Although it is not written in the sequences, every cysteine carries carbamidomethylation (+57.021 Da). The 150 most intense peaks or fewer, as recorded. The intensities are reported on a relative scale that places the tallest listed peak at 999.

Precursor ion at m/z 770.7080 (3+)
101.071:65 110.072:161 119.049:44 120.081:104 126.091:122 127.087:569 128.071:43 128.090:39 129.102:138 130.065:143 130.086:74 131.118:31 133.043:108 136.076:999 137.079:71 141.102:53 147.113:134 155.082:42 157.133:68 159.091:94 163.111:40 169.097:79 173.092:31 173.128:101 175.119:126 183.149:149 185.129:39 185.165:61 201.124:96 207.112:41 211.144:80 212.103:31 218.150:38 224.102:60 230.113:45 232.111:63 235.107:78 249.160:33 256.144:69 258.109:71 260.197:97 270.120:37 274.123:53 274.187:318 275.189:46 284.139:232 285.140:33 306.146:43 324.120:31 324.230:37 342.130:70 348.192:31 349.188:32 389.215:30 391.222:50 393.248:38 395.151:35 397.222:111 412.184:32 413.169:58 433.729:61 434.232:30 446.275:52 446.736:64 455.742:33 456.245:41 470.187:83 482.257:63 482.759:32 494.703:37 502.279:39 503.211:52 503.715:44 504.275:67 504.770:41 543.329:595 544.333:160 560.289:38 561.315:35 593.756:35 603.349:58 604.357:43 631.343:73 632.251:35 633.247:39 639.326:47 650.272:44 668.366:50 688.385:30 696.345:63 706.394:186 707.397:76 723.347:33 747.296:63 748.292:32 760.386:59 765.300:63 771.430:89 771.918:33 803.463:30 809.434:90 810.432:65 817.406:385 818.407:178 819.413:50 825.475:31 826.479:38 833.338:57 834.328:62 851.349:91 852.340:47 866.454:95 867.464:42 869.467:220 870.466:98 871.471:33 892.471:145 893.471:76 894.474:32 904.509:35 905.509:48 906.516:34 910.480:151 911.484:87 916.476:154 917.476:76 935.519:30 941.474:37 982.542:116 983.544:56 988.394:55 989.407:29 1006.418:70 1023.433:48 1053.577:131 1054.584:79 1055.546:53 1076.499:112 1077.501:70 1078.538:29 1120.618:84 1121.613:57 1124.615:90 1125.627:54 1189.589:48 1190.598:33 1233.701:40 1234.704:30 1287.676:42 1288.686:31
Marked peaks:
ion	m/z
y1 +K	147.113
y2 +I	260.197
y3 +W	446.275
y4 +P	543.329
y5 +Y	706.394
y6 +Y	869.467
y7 +L	982.542
y8 +A	1053.577
y9 +A	1124.615
y10 +Y	1287.676
b2 +QE	258.109
b6	650.272
b7 +D	765.300
b8 +S	852.340
b9 +K[+43.0058]	1023.433
b10^2+ +Y	593.756
y1-18	129.102
y1-17	130.086
b3-17	342.130
b4-18	412.184
b4-17	413.169
b5-17	470.187
b6-17	633.247
b7-18	747.296
b8-18	834.328
b9-17	1006.418
b9-18^2+	503.211
a1	101.071
a2	230.113
internal YAA	306.146
internal ALY	348.192
internal PWI	397.222
internal YPWI	560.289
imm. Y	136.076
imm. W	159.091
imm. Y iso1	137.079
b9-18^2+ iso1	503.715
y4 iso1	544.333
y5 iso1	707.397
y6 iso1	870.466
y6 iso2	871.471
y7 iso1	983.544
y8 iso1	1054.584
y9 iso1	1125.627
y10 iso1	1288.686
Peptide call: QETAGYDSK[+43.0058]YAALYYPWIK (0.90)
Elemental formula: C109H152N24O32
Calculated monoisotopic mass: 2309.1004 Da
Precursor error: +0.7 ppm
Share of listed intensity explained: 39%
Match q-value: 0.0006
Source protein: Phage tail sheath family protein (SCO4253, Q9L0N8)
Protein's organism: Streptomyces coelicolor
Stretches of unproven order: Q1-E2, T3-Y6

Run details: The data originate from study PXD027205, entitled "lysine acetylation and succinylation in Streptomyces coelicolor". The sample is from Streptomyces coelicolor. Mycelium from TSB with 50 mM glucose was lysed in urea buffer with deacetylase inhibitors, TCA-precipitated and trypsin-digested. Acetyl- or succinyl-lysine peptides were enriched with antibody beads and run by nanoLC-MS/MS, data-dependent top 20, on a Q Exactive Orbitrap. Sample details: strain: M145; material: mycelium cells; medium: TSB with 50 mM glucose; time: log phase, 2 days. Digestion was done with trypsin. MS instrument: Q Exactive HF-X | fragmentation: HCD.